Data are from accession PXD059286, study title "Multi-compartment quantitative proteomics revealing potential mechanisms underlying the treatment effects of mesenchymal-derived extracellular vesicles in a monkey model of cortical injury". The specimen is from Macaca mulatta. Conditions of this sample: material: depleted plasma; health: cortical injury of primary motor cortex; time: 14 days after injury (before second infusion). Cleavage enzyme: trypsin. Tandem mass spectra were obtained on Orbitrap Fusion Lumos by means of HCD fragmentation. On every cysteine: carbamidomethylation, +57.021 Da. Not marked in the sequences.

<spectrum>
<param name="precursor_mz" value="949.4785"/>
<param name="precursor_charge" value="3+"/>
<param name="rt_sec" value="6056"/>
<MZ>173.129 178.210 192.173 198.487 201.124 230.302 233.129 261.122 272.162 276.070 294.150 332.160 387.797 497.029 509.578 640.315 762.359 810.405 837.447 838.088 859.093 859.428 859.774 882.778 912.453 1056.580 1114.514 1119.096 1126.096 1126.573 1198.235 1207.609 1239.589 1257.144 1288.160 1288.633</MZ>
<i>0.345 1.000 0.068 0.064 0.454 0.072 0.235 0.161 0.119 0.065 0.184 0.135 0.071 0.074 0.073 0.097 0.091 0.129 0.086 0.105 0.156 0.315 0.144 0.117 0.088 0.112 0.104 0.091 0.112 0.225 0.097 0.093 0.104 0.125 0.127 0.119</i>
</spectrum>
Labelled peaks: 201.124 = b2, 173.129 = a2, 859.428 = y22³⁺ isotope, 294.150 = y2, 859.093 = y22³⁺, 332.160 = internal-APY, 810.405 = y7, 1288.160 = y22²⁺, 272.162 = b3, 882.778 = y23³⁺, 1239.589 = y21²⁺, 640.315 = y5, 1207.609 = y21-CH4SO²⁺
Match: SLAPYAQDAQEKLNHQLEGLAFQM[+15.9949]K
ID confidence: 90%
Alternative assignments: none
Mods: oxidation on M24 | Precursor error: +2.4 ppm | Intensity explained: 41% | Bonds covered: 6 of 24 | Precursor neutral mass: 2845.414 Da | Order not fixed by the main ion series: S1-L2, Y5-E18, G19-L20, A21-Q23, M24-K25